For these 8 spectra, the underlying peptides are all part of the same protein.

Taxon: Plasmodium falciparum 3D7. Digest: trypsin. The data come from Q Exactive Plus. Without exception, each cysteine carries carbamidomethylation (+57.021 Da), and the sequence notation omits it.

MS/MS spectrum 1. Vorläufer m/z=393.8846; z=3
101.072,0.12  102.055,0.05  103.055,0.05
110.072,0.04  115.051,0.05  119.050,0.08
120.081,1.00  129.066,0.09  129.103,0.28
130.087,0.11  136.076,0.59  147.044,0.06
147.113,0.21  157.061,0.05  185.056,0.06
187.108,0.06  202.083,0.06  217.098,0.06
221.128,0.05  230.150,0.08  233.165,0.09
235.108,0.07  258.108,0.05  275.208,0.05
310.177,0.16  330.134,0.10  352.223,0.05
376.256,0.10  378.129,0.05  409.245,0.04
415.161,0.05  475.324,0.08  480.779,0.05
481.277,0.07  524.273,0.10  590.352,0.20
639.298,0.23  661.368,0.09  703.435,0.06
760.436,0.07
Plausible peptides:
1. SNQFIDVTKK (confidence 99%)
Assignments:
101.072,0.12 [imm(Q)]  102.055,0.05 [?]  103.055,0.05 [?]
110.072,0.04 [?]  115.051,0.05 [?]  119.050,0.08 [?]
120.081,1.00 [imm(F)]  129.066,0.09 [?]  129.103,0.28 [y1-H2O]
130.087,0.11 [y1-NH3]  136.076,0.59 [?]  147.044,0.06 [?]
147.113,0.21 [y1]  157.061,0.05 [?]  185.056,0.06 [b2-NH3]
187.108,0.06 [?]  202.083,0.06 [b2]  217.098,0.06 [?]
221.128,0.05 [?]  230.150,0.08 [internal-TK]  233.165,0.09 [?]
235.108,0.07 [?]  258.108,0.05 [?]  275.208,0.05 [y2]
310.177,0.16 [?]  330.134,0.10 [?]  352.223,0.05 [y6^2]
376.256,0.10 [y3]  378.129,0.05 [?]  409.245,0.04 [?]
415.161,0.05 [?]  475.324,0.08 [y4]  480.779,0.05 [y8-H2O^2]
481.277,0.07 [y8-NH3^2]  524.273,0.10 [?]  590.352,0.20 [y5]
639.298,0.23 [?]  661.368,0.09 [?]  703.435,0.06 [y6]
760.436,0.07 [?]

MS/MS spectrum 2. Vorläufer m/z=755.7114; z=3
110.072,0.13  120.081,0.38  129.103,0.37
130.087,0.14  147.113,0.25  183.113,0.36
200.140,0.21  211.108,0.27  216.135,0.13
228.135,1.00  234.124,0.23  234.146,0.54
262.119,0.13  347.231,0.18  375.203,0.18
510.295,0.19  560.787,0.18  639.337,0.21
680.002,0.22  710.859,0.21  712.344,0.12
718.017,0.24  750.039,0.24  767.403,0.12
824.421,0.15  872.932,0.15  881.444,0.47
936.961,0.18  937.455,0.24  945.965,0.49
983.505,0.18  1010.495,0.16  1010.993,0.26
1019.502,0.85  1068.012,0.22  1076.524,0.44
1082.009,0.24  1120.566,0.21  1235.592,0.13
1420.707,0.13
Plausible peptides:
1. INFENNLGKDHTKDEYLSK (confidence 99%)
Assignments:
110.072,0.13 [imm(H)]  120.081,0.38 [imm(F)]  129.103,0.37 [y1-H2O]
130.087,0.14 [y1-NH3]  147.113,0.25 [y1]  183.113,0.36 [?]
200.140,0.21 [a2]  211.108,0.27 [b2-NH3]  216.135,0.13 [y2-H2O]
228.135,1.00 [b2]  234.124,0.23 [internal-NF-CO]  234.146,0.54 [y2]
262.119,0.13 [internal-NF]  347.231,0.18 [y3]  375.203,0.18 [b3]
510.295,0.19 [y4]  560.787,0.18 [y9^2]  639.337,0.21 [y5]
680.002,0.22 [y17^3]  710.859,0.21 [y12^2]  712.344,0.12 [?]
718.017,0.24 [y18^3]  750.039,0.24 [parent-NH3^3]  767.403,0.12 [y13^2]
824.421,0.15 [y14^2]  872.932,0.15 [y15-NH3^2]  881.444,0.47 [y15^2]
936.961,0.18 [y16-H2O^2]  937.455,0.24 [y16-NH3^2]  945.965,0.49 [y16^2]
983.505,0.18 [y8]  1010.495,0.16 [y17-H2O^2]  1010.993,0.26 [y17-NH3^2]
1019.502,0.85 [y17^2]  1068.012,0.22 [y18-NH3^2]  1076.524,0.44 [y18^2]
1082.009,0.24 [?]  1120.566,0.21 [y9]  1235.592,0.13 [y10]
1420.707,0.13 [y12]

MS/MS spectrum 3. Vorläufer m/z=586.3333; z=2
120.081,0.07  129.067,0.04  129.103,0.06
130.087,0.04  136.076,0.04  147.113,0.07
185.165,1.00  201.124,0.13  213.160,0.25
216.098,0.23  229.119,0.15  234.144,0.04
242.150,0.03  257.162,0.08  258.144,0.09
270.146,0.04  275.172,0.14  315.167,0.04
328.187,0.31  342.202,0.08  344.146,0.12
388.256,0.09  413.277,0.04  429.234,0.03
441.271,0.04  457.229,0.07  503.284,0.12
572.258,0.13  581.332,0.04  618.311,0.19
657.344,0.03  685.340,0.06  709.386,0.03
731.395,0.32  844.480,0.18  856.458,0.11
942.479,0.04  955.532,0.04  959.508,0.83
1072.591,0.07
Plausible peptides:
1. VIDILDDIQK (confidence 99%)
Assignments:
120.081,0.07 [?]  129.067,0.04 [?]  129.103,0.06 [y1-H2O]
130.087,0.04 [y1-NH3]  136.076,0.04 [?]  147.113,0.07 [y1]
185.165,1.00 [a2]  201.124,0.13 [internal-ID-CO]  213.160,0.25 [b2]
216.098,0.23 [?]  229.119,0.15 [internal-ID]  234.144,0.04 [?]
242.150,0.03 [internal-IQ]  257.162,0.08 [y2-H2O]  258.144,0.09 [y2-NH3]
270.146,0.04 [?]  275.172,0.14 [y2]  315.167,0.04 [?]
328.187,0.31 [b3]  342.202,0.08 [internal-IDI]  344.146,0.12 [internal-LDD]
388.256,0.09 [y3]  413.277,0.04 [a4]  429.234,0.03 [?]
441.271,0.04 [b4]  457.229,0.07 [internal-DILD]  503.284,0.12 [y4]
572.258,0.13 [?]  581.332,0.04 [?]  618.311,0.19 [y5]
657.344,0.03 [?]  685.340,0.06 [?]  709.386,0.03 [?]
731.395,0.32 [y6]  844.480,0.18 [y7]  856.458,0.11 [?]
942.479,0.04 [y8-NH3]  955.532,0.04 [?]  959.508,0.83 [y8]
1072.591,0.07 [y9]

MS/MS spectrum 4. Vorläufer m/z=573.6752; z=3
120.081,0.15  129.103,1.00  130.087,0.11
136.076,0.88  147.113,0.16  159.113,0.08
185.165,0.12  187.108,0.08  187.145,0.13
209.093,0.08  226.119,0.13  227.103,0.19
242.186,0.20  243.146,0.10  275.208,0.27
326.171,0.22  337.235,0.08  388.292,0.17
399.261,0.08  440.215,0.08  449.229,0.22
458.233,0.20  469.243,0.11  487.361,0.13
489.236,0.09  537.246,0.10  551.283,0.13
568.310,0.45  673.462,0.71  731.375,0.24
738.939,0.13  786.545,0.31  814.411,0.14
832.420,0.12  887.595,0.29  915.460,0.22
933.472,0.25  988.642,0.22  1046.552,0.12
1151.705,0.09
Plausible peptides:
1. KNPEVYTTLVSVIKK (confidence 99%)
Assignments:
120.081,0.15 [?]  129.103,1.00 [y1-H2O]  130.087,0.11 [y1-NH3]
136.076,0.88 [imm(Y)]  147.113,0.16 [y1]  159.113,0.08 [internal-VS-CO]
185.165,0.12 [?]  187.108,0.08 [internal-VS]  187.145,0.13 [?]
209.093,0.08 [internal-PE-H2O]  226.119,0.13 [b2-NH3]  227.103,0.19 [internal-PE]
242.186,0.20 [internal-IK]  243.146,0.10 [b2]  275.208,0.27 [y2]
326.171,0.22 [internal-PEV]  337.235,0.08 [y6^2]  388.292,0.17 [y3]
399.261,0.08 [internal-LVSV]  440.215,0.08 [internal-NPEV]  449.229,0.22 [?]
458.233,0.20 [b8-H2O^2]  469.243,0.11 [b4]  487.361,0.13 [y4]
489.236,0.09 [internal-PEVY]  537.246,0.10 [?]  551.283,0.13 [b5-NH3]
568.310,0.45 [b5]  673.462,0.71 [y6]  731.375,0.24 [b6]
738.939,0.13 [y13^2]  786.545,0.31 [y7]  814.411,0.14 [b7-H2O]
832.420,0.12 [b7]  887.595,0.29 [y8]  915.460,0.22 [b8-H2O]
933.472,0.25 [b8]  988.642,0.22 [y9]  1046.552,0.12 [b9]
1151.705,0.09 [y10]

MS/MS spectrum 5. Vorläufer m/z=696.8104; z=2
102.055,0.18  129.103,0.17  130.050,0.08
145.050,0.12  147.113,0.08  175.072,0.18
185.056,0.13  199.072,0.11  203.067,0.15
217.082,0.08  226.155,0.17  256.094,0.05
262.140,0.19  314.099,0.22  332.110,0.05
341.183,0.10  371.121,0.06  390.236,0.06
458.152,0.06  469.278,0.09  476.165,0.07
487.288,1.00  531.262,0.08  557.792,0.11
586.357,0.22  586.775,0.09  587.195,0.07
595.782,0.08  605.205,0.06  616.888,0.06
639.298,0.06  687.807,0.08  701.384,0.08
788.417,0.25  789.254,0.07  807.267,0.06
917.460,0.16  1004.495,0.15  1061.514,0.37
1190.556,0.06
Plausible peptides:
1. DSEGSESDVPKDK (confidence 99%)
Assignments:
102.055,0.18 [imm(E)]  129.103,0.17 [y1-H2O]  130.050,0.08 [?]
145.050,0.12 [?]  147.113,0.08 [y1]  175.072,0.18 [a2]
185.056,0.13 [b2-H2O]  199.072,0.11 [internal-SE-H2O]  203.067,0.15 [b2]
217.082,0.08 [internal-SE]  226.155,0.17 [internal-PK]  256.094,0.05 [?]
262.140,0.19 [y2]  314.099,0.22 [b3-H2O]  332.110,0.05 [b3]
341.183,0.10 [internal-PKD]  371.121,0.06 [b4-H2O]  390.236,0.06 [y3]
458.152,0.06 [b5-H2O]  469.278,0.09 [y4-H2O]  476.165,0.07 [b5]
487.288,1.00 [y4]  531.262,0.08 [y10^2]  557.792,0.11 [?]
586.357,0.22 [y5]  586.775,0.09 [y11-H2O^2]  587.195,0.07 [b6-H2O]
595.782,0.08 [y11^2]  605.205,0.06 [b6]  616.888,0.06 [?]
639.298,0.06 [y12^2]  687.807,0.08 [parent-H2O^2]  701.384,0.08 [y6]
788.417,0.25 [y7]  789.254,0.07 [b8-H2O]  807.267,0.06 [b8]
917.460,0.16 [y8]  1004.495,0.15 [y9]  1061.514,0.37 [y10]
1190.556,0.06 [y11]

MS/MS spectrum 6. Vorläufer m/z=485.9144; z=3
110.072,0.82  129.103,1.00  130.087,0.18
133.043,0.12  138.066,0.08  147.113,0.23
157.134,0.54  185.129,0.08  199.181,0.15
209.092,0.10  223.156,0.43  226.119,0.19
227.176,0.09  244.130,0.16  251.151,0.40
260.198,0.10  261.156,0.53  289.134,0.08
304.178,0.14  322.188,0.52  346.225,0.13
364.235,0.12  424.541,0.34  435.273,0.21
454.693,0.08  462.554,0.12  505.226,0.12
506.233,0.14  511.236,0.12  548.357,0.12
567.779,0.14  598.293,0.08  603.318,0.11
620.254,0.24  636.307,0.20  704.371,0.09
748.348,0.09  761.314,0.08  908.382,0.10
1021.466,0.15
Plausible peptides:
1. ALHILCKDEDNK (confidence 99%)
Assignments:
110.072,0.82 [imm(H)]  129.103,1.00 [y1-H2O]  130.087,0.18 [y1-NH3]
133.043,0.12 [imm(C(cam))]  138.066,0.08 [?]  147.113,0.23 [y1]
157.134,0.54 [a2]  185.129,0.08 [b2]  199.181,0.15 [internal-IL-CO]
209.092,0.10 [?]  223.156,0.43 [internal-LH-CO]  226.119,0.19 [?]
227.176,0.09 [internal-IL]  244.130,0.16 [y2-NH3]  251.151,0.40 [internal-LH]
260.198,0.10 [?]  261.156,0.53 [y2]  289.134,0.08 [internal-CK]
304.178,0.14 [b3-H2O]  322.188,0.52 [b3]  346.225,0.13 [?]
364.235,0.12 [internal-LHI]  424.541,0.34 [y10^3]  435.273,0.21 [b4]
454.693,0.08 [y7^2]  462.554,0.12 [?]  505.226,0.12 [y4]
506.233,0.14 [?]  511.236,0.12 [y8^2]  548.357,0.12 [b5]
567.779,0.14 [y9^2]  598.293,0.08 [b10^2]  603.318,0.11 [?]
620.254,0.24 [y5]  636.307,0.20 [y10^2]  704.371,0.09 [?]
748.348,0.09 [y6]  761.314,0.08 [?]  908.382,0.10 [y7]
1021.466,0.15 [y8]

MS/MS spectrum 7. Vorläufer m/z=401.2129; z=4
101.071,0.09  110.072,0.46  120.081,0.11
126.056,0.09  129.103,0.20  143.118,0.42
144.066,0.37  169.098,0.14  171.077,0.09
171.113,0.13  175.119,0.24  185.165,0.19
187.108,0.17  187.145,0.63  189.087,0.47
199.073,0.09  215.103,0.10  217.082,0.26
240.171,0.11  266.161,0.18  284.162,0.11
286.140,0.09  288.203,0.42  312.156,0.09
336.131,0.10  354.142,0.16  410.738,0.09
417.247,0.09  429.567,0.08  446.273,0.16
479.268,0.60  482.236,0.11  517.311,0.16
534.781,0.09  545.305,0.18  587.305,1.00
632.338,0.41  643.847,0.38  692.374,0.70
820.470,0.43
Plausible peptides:
1. VDTISEHKFQEIR (confidence 99%)
Assignments:
101.071,0.09 [imm(Q)]  110.072,0.46 [imm(H)]  120.081,0.11 [imm(F)]
126.056,0.09 [?]  129.103,0.20 [?]  143.118,0.42 [?]
144.066,0.37 [?]  169.098,0.14 [?]  171.077,0.09 [?]
171.113,0.13 [?]  175.119,0.24 [y1]  185.165,0.19 [?]
187.108,0.17 [a2]  187.145,0.63 [?]  189.087,0.47 [internal-DT-CO]
199.073,0.09 [internal-DT-H2O]  215.103,0.10 [b2]  217.082,0.26 [internal-DT]
240.171,0.11 [?]  266.161,0.18 [internal-HK]  284.162,0.11 [?]
286.140,0.09 [?]  288.203,0.42 [y2]  312.156,0.09 [?]
336.131,0.10 [internal-SEH-H2O]  354.142,0.16 [internal-SEH]  410.738,0.09 [y6^2]
417.247,0.09 [y3]  429.567,0.08 [y10^3]  446.273,0.16 [?]
479.268,0.60 [y7^2]  482.236,0.11 [internal-SEHK]  517.311,0.16 [?]
534.781,0.09 [y8-H2O^2]  545.305,0.18 [y4]  587.305,1.00 [y9^2]
632.338,0.41 [?]  643.847,0.38 [y10^2]  692.374,0.70 [y5]
820.470,0.43 [y6]

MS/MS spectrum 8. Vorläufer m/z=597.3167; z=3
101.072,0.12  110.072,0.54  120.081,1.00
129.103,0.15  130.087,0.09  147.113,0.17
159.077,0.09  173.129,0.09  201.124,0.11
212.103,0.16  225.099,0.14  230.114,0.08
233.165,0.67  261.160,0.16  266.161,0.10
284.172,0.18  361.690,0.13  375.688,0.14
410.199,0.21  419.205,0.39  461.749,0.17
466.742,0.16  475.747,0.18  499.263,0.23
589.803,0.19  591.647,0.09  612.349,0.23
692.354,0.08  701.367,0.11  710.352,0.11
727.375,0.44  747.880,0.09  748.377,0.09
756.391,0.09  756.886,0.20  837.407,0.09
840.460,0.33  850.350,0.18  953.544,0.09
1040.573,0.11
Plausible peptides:
1. FLQHSHSLLDITNHK (confidence 99%)
Assignments:
101.072,0.12 [imm(Q)]  110.072,0.54 [imm(H)]  120.081,1.00 [imm(F)]
129.103,0.15 [y1-H2O]  130.087,0.09 [y1-NH3]  147.113,0.17 [y1]
159.077,0.09 [?]  173.129,0.09 [internal-SL-CO]  201.124,0.11 [internal-SL]
212.103,0.16 [?]  225.099,0.14 [internal-HS]  230.114,0.08 [?]
233.165,0.67 [a2]  261.160,0.16 [b2]  266.161,0.10 [y2-H2O]
284.172,0.18 [y2]  361.690,0.13 [?]  375.688,0.14 [b6^2]
410.199,0.21 [b7-H2O^2]  419.205,0.39 [b7^2]  461.749,0.17 [?]
466.742,0.16 [b8-H2O^2]  475.747,0.18 [b8^2]  499.263,0.23 [y4]
589.803,0.19 [b10^2]  591.647,0.09 [parent-NH3^3]  612.349,0.23 [y5]
692.354,0.08 [?]  701.367,0.11 [y12^2]  710.352,0.11 [y6-NH3]
727.375,0.44 [y6]  747.880,0.09 [?]  748.377,0.09 [?]
756.391,0.09 [y13-H2O^2]  756.886,0.20 [y13-NH3^2]  837.407,0.09 [b7]
840.460,0.33 [y7]  850.350,0.18 [?]  953.544,0.09 [y8]
1040.573,0.11 [y9]

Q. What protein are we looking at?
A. Osmiophilic body protein G377 (PF3D7_1250100, Q8I4T3).